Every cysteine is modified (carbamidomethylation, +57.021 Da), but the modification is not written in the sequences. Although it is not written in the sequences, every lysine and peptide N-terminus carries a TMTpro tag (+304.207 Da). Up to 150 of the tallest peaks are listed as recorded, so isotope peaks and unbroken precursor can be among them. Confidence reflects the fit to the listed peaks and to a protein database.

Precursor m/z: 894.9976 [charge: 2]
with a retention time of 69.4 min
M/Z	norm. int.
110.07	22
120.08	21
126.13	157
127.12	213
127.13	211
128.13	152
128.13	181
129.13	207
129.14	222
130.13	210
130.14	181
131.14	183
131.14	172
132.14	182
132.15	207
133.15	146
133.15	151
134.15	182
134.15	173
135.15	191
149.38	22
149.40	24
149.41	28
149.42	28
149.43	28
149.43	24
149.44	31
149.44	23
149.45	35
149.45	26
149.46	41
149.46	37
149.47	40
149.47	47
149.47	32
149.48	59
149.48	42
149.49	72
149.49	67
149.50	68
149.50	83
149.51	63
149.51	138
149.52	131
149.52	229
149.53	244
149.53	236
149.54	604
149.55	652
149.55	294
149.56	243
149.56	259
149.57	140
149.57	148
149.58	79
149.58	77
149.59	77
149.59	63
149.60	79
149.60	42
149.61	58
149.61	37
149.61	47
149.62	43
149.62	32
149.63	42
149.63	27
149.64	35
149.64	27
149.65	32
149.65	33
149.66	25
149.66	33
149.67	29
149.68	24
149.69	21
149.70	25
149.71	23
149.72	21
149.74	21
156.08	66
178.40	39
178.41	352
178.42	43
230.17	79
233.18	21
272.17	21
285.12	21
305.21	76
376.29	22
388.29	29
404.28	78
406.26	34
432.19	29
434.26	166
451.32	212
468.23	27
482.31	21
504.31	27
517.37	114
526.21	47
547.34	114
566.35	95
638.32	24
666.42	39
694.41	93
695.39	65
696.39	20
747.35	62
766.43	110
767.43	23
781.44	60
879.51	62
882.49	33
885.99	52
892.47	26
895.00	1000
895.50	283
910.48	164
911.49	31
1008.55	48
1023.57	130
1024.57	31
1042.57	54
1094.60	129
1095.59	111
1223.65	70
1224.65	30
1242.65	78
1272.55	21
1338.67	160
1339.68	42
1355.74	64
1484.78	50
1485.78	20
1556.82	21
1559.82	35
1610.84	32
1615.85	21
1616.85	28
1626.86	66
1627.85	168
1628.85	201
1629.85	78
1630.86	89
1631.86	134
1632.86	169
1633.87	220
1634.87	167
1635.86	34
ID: ELFSELAEDK
Confidence: secure
Mods: only the fixed ones | Chemical formula: C68[13C]14H131N13[15N]4O26 | Calculated mass: 1787.9802 Da | Precursor error: +0.2 ppm | Intensity explained: 47% | Backbone bonds with an ion: 9 of 9 | Taxon: Homo sapiens | Observed mass: 1787.981 Da | Residues whose order the peaks leave open: none
Annotation:
ion	m/z
F immonium	120.08
tag reporter	126.13
tag reporter	127.12
tag reporter	127.13
tag reporter	128.13
tag reporter	128.13
tag reporter	129.13
tag reporter	129.14
tag reporter	130.13
tag reporter	130.14
tag reporter	131.14
tag reporter	131.14
tag reporter	132.14
tag reporter	132.15
tag reporter	133.15
tag reporter	133.15
tag reporter	134.15
tag reporter	134.15
tag reporter	135.15
whole tag	305.21
a1	406.26
b1	434.26
y1	451.32
b2	547.34
y2	566.35
a3	666.42
b3	694.41
y3	695.39
y3 iso1	696.39
y4	766.43
y4 iso1	767.43
b4	781.44
y5	879.51
a5	882.49
parent-H2O(2+)	885.99
b5-H2O	892.47
parent(2+)	895.00
parent(2+) iso1	895.50
b5	910.48
b5 iso1	911.49
y6	1008.55
b6	1023.57
b6 iso1	1024.57
b7	1094.60
y7	1095.59
b8	1223.65
b8 iso1	1224.65
y8	1242.65
b9	1338.67
b9 iso1	1339.68
y9	1355.74

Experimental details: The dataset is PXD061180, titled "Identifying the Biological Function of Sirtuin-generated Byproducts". Species sampled: Homo sapiens. Conditions of this sample: strain: HCT116; material: cell lysate; extract: soluble fraction after 48-58 °C heat gradient; multiplexed treatments: water control, O-acetyl-ADP-ribose, ADP-ribose, nicotinamide, NAD, AMP (1 mM each). The protease here was trypsin. Fragment spectra were generated by HCD and measured on Orbitrap Fusion Lumos.